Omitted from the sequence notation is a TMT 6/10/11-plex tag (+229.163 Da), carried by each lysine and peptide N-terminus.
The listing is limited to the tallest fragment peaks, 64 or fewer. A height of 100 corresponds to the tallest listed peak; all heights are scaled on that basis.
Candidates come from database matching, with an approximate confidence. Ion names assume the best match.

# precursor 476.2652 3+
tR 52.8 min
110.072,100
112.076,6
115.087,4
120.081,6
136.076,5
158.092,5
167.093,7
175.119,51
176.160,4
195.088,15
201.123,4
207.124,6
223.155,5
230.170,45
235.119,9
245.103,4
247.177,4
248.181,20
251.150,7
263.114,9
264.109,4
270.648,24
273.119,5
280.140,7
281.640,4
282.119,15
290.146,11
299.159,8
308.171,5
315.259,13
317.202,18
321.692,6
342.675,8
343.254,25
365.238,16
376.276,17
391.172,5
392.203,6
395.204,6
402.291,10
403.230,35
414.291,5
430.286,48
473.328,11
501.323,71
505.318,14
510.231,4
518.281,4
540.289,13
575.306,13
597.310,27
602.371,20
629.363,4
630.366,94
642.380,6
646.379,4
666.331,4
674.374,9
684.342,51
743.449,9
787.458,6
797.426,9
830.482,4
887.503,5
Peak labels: {"175.119": "y1 +R", "290.146": "y2 +D", "403.230": "y3 +L", "540.289": "y4 +H", "270.648": "y4(2+)", "597.310": "y5 +G", "299.159": "y5(2+)", "684.342": "y6 +S", "342.675": "y6(2+)", "797.426": "y7 +L", "317.202": "b1 +S", "430.286": "b2 +L", "501.323": "b3 +A", "630.366": "b4 +E", "743.449": "b5 +L", "830.482": "b6 +S", "887.503": "b7 +G", "158.092": "y1-NH3", "273.119": "y2-NH3", "666.331": "y6-H2O", "402.291": "a2", "473.328": "a3", "602.371": "a4", "167.093": "int. GH-CO", "195.088": "int. GH", "201.123": "int. LS", "223.155": "int. HL-CO", "251.150": "int. HL", "264.109": "int. SGH-H2O", "282.119": "int. SGH", "308.171": "int. GHL", "395.204": "int. LSGH", "110.072": "imm(H)", "230.170": "whole tag"}
Proposed sequence: SLAELSGHLDR
Reliability: secure
PTMs: only the fixed ones; Monoisotopic mass: 1425.7779 Da; Intensity explained: 76%; Backbone bonds with an ion: 10 of 10; Neutral mass: 1425.774 Da; Stretches of unproven order: none

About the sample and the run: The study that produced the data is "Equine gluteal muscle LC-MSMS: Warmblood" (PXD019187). The sample was sourced from Equus caballus. The digestion used trypsin. The instrument in this experiment was Q Exactive HF.